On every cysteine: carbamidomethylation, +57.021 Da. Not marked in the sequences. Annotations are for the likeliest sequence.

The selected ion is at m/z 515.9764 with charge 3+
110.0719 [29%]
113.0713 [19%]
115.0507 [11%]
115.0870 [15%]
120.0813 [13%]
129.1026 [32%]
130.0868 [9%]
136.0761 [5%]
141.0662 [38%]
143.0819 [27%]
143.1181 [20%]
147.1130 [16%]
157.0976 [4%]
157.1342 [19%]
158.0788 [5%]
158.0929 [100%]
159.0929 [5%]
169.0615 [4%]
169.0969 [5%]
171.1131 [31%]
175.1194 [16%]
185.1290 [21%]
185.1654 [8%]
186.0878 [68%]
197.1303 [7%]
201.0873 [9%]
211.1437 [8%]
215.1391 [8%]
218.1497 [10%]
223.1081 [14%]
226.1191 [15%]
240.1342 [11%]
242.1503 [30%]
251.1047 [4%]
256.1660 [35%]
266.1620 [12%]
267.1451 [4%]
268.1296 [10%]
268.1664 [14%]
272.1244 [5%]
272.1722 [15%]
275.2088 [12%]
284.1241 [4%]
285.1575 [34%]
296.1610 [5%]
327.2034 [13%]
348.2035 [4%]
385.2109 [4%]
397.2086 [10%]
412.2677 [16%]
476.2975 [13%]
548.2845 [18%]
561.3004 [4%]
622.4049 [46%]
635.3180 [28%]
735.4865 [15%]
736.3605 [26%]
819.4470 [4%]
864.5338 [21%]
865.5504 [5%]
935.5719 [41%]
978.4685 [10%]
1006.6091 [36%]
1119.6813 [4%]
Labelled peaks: 147.11 [y1]; 275.21 [y2]; 412.27 [y3]; 622.40 [y5]; 735.49 [y6]; 864.53 [y7]; 935.57 [y8]; 1006.61 [y9]; 1119.68 [y10]; 186.09 [b2]; 285.16 [b3]; 129.10 [y1-H2O]; 130.09 [y1-NH3]; 169.06 [b2-NH3]; 267.15 [b3-H2O]; 268.13 [b3-NH3]; 158.09 [a2]; 115.09 [internal AA-CO]; 143.08 [internal AA]; 143.12 [internal AV-CO]; 157.13 [internal AL-CO]; 171.11 [internal AV]; 185.13 [internal AL]; 201.09 [internal AE]; 211.14 [internal LP]; 242.15 [internal AVA]; 256.17 [internal AAL]; 266.16 [internal HK]; 272.12 [internal AAE]; 327.20 [internal AALA]; 348.20 [internal PLH]; 385.21 [internal LAAE]; 476.30 [internal PLHK]; 110.07 [Imm-H]
Match: NAVAALAAELPLHKK (0.99)
Modifications: none
Molecular formula: C70H120N20O19
Calculated mass: 1544.9039 Da
Precursor mass error: +2.3 ppm
Explained intensity: 69%
Bonds covered: 11 of 14
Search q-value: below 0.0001

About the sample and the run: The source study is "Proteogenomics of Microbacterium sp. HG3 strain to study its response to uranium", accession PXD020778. Organism: Microbacterium sp. Cleavage enzyme: trypsin. Spectrometer: Q Exactive HF.